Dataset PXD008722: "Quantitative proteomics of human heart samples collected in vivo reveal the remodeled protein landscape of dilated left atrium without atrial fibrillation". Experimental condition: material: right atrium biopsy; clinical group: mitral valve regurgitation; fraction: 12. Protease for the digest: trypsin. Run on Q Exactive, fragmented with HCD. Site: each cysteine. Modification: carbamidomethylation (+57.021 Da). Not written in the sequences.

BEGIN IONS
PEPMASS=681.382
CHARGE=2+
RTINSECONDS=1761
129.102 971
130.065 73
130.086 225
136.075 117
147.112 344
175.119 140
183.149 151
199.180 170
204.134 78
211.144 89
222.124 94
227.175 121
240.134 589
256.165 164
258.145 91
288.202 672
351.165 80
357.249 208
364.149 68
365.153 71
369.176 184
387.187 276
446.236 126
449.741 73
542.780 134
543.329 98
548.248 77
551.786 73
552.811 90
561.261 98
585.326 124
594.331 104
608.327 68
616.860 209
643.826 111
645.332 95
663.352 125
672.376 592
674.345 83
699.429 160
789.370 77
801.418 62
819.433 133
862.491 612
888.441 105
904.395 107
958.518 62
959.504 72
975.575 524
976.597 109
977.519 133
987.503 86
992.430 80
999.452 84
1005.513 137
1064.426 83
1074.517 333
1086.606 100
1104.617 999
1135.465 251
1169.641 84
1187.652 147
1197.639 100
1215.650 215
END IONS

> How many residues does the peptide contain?
10 residues.

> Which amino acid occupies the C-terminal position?
K (lysine).

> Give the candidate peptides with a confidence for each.
EKEIYRWPIK
Assignment confidence: 0.99
Could also be: none close

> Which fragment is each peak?
129.102	y1-H2O
130.086	y1-NH3
136.075	imm Y
147.112	y1
183.149	int(PI-CO)
211.144	int(PI)
240.134	b2-H2O
258.145	b2
357.249	y3
369.176	b3-H2O
387.187	b3
542.780	b8-H2O++
543.329	y4
551.786	b8++
552.811	y8++
608.327	b9++
616.860	y9++
672.376	p-H2O++
699.429	y5
801.418	b6-H2O
819.433	b6
862.491	y6
975.575	y7
977.519	a7
987.503	b7-H2O
1005.513	b7
1086.606	y8-H2O
1104.617	y8
1187.652	a9
1197.639	b9-H2O
1215.650	b9

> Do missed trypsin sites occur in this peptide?
Uncut after K2 and R6; total 2.

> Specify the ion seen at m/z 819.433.
The ion at m/z 819.433 is b6, corresponding to the first 6 residues (EKEIYR), charge 1+.

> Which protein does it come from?
Ryanodine receptor 2 (RYR2, Q92736), residues 2767 to 2776.

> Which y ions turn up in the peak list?
y1, y3, y4, y5, y6, y7, y8 and y9.